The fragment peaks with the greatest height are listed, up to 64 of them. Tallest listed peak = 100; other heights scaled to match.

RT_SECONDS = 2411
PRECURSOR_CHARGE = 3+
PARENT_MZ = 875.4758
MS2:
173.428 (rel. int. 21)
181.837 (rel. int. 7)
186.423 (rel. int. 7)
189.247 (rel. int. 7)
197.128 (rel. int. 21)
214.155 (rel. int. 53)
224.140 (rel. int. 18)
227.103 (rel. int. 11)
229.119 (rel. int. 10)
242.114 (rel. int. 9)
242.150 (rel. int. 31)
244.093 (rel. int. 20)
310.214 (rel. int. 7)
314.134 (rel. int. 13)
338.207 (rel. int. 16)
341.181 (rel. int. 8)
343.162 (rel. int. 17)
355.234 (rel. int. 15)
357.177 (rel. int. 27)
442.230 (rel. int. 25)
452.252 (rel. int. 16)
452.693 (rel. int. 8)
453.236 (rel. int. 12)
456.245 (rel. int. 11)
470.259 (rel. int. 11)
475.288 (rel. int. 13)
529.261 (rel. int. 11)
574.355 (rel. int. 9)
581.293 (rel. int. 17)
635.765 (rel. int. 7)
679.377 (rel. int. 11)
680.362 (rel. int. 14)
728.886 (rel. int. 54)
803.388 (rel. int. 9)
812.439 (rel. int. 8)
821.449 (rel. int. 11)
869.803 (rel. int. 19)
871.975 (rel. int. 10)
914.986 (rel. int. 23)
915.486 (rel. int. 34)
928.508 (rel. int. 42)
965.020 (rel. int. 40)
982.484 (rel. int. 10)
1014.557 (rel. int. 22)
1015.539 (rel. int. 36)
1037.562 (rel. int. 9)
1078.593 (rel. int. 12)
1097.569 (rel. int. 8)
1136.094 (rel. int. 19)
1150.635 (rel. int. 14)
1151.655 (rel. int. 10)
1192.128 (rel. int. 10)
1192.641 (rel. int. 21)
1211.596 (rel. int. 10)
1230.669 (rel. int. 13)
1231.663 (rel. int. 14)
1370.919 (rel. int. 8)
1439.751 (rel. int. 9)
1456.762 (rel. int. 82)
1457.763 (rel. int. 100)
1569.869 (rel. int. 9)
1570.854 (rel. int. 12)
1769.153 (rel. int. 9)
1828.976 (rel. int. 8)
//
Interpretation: QLIDQVVSTALPESKSPEQVSAAVK
Confidence: about even
Alternatives: QIIDQVVSTALPESKSPEQVSAAVK, about even
Mass alone cannot separate the I and L versions.
Neutral mass: 2623.406 Da
Fragment ions, assuming the first: 214.155: a2 | 224.140: b2-H2O | 227.103: int. PE | 229.119: int. ID | 242.150: b2 | 244.093: int. DQ | 314.134: int. PES | 338.207: b3-NH3 | 343.162: int. DQV | 355.234: b3 | 357.177: int. IDQ | 442.230: int. DQVV | 452.252: b4-H2O | 453.236: b4-NH3 | 456.245: y9-NH3²⁺ | 470.259: b4 | 475.288: y5 | 529.261: int. PESKS | 574.355: y6 | 581.293: b5-NH3 | 679.377: b6-H2O | 680.362: y13²⁺ | 728.886: y14²⁺ | 812.439: y16-NH3²⁺ | 869.803: p-NH3³⁺ | 914.986: y18²⁺ | 915.486: y18²⁺ iso1 | 928.508: y9 | 1015.539: y10 | 1037.562: b10-H2O | 1150.635: b11-H2O | 1192.128: y23²⁺ | 1230.669: y12 | 1231.663: y12 iso1 | 1439.751: y14-NH3 | 1456.762: y14 | 1457.763: y14 iso1 | 1828.976: y18

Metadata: The digestion used trypsin. Spectra were acquired by HCD fragmentation; the instrument was Orbitrap Fusion.